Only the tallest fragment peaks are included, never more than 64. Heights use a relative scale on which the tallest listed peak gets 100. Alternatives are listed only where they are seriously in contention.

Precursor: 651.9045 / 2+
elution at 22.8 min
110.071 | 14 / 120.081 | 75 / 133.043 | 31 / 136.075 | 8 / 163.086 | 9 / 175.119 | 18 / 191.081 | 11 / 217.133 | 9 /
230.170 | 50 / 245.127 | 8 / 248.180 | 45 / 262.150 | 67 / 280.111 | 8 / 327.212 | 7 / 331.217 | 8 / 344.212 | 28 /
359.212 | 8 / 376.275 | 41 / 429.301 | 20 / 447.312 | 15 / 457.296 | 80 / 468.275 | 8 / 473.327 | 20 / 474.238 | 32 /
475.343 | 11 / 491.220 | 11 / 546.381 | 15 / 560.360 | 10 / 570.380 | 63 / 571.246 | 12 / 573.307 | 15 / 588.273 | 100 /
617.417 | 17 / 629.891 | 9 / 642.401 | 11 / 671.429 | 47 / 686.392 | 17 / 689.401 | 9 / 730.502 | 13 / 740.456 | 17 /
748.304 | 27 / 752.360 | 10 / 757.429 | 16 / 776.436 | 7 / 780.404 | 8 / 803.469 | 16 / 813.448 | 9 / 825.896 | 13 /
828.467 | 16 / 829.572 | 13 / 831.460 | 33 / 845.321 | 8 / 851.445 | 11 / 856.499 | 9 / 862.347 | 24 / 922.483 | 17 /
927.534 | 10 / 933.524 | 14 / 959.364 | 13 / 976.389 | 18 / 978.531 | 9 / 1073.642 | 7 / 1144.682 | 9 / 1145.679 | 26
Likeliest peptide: (tmt)-EDVLAAVK(tmt)
Confidence: 99%
Alternatives: none close
Modifications: a TMT 6/10/11-plex tag on the N-terminus and a TMT 6/10/11-plex tag on K8; Elemental formula: C53[13C]8H105N11[15N]2O17; Theoretical neutral mass: 1301.7960 Da; Cleavages seen: 7 of 7; Precursor neutral mass: 1301.794 Da; Order taken from the database: none
Ion assignments: whole tag = 230.17 | a1 = 331.22 | b1 = 359.21 | y1 = 376.28 | b2 = 474.24 | y2 = 475.34 | y3 = 546.38 | b3 = 573.31 | y4 = 617.42 | b4 = 686.39 | y5 = 730.50 | b5 = 757.43 | b6 = 828.47 | y6 = 829.57 | b7 = 927.53
Likely co-fragmented peptide: (tmt)-NILTC(cam)FNNC(cam)PNDSR/3 at m/z 651.97, with y1 = 175.12 | y2 = 262.15 | b2 = 457.30 | y4 = 491.22 | b3 = 570.38 | y5 = 588.27 | b4 = 671.43 | y6 = 748.30 | b5 = 831.46 | y7 = 862.35 | y8 = 976.39 | b6 = 978.53

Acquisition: Origin (species): Thermochaetoides thermophila. The sample: strain: CGMCC 3.17990; material: mycelium; medium: CCM medium; time: 3 days growth; temperature: 30, 50 and 55 °C mixed in one TMT set; fraction: 17. The sample was digested using trypsin. Which instrument and fragmentation? Q Exactive Plus and HCD.